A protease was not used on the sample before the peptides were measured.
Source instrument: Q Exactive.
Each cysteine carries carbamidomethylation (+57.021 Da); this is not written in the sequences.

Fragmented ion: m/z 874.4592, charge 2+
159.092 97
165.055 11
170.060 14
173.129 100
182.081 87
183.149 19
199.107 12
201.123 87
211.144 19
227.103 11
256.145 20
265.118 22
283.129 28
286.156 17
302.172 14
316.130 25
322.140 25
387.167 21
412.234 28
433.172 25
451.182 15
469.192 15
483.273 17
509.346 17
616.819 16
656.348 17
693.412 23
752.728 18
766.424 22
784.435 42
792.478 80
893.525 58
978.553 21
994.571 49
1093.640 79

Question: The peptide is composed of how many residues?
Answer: Its length is 15 residues.

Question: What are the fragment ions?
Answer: y1 +Y at 182.08, y2 +T at 283.13, y4 +EG at 469.19, b2 +TV at 201.12, b3 +T at 302.17, b7 at 784.44, b9 +PI at 994.57, b10 +V at 1093.64, y2-H2O at 265.12, y3-H2O at 322.14, y4-H2O at 451.18, b7-H2O at 766.42, a2 at 173.13, int(PI-CO) at 183.15, int(TP) at 199.11, int(PI) at 211.14, int(VW) at 286.16, int(WE) at 316.13, int(PWK) at 412.23, int(PWKA) at 483.27, int(PWKAPI) at 693.41, imm(W) at 159.09

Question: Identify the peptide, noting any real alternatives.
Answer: TVTPWKAPIVWEGTY
Chance of being right: 99%

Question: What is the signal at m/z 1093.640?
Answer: The ion b10 accounts for m/z 1093.640: the first 10 residues (TVTPWKAPIV), charge 1+.

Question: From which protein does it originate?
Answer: N-acetyllactosaminide alpha-1,3-galactosyltransferase (Ggta1, P23336, Mus musculus), residues 125 to 139.

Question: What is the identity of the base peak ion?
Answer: The peak at m/z 173.129 comes from a2, that is, the first 2 residues (TV), charge 1+, minus CO.

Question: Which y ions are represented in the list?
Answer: y1, y2 and y4.